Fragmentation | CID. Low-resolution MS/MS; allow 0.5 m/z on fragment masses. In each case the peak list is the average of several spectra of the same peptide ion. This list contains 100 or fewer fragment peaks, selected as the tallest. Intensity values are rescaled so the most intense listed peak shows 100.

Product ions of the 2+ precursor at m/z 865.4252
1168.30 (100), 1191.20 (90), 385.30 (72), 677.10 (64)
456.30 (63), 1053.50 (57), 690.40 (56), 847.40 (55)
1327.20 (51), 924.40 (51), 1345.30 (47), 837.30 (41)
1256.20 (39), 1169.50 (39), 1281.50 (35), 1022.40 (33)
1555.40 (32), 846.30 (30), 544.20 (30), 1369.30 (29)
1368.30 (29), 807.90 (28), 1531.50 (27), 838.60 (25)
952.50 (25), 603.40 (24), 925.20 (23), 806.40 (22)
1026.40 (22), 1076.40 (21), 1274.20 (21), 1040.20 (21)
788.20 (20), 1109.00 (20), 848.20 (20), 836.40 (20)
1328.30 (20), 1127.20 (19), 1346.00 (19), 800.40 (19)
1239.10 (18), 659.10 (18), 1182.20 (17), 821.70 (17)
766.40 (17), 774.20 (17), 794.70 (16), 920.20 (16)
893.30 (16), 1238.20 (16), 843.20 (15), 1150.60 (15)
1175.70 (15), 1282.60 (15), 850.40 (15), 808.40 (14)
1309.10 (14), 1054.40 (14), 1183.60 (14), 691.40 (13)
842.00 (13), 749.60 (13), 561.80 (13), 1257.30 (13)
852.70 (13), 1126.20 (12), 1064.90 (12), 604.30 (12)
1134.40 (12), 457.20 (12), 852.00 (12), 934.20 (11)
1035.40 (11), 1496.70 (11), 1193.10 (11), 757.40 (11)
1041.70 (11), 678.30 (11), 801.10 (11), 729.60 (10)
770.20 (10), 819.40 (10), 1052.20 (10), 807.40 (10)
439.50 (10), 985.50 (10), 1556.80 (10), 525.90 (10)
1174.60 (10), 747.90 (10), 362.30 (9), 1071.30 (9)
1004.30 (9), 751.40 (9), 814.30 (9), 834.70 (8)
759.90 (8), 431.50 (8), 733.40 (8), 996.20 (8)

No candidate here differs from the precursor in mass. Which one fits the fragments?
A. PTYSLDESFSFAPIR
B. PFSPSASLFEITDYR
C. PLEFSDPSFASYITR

Select A (PTYSLDESFSFAPIR). The number of matched b and y ions is 22 for A, 2 for B and 3 for C.

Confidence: 99%
Peaks accounted for:
ion	m/z
y3+	385.30
y4+	456.30
y4+ isotope	457.20
b5-H2O+	544.20
y5+	603.40
y5+ isotope	604.30
b6-H2O+	659.10
b6+	677.10
y6+	690.40
y6+ isotope	691.40
y13++	766.40
b7-H2O+	788.20
b7+	806.40
b7+ isotope	807.40
y7+	837.30
b8+	893.30
y8+	924.40
y9-H2O+	1035.40
b9+	1040.20
y9+	1053.50
y9+ isotope	1054.40
b10+	1127.20
y10+	1168.30
y10+ isotope	1169.50
y11+	1281.50
y11+ isotope	1282.60
b12+	1345.30
y13+	1531.50
b14+	1555.40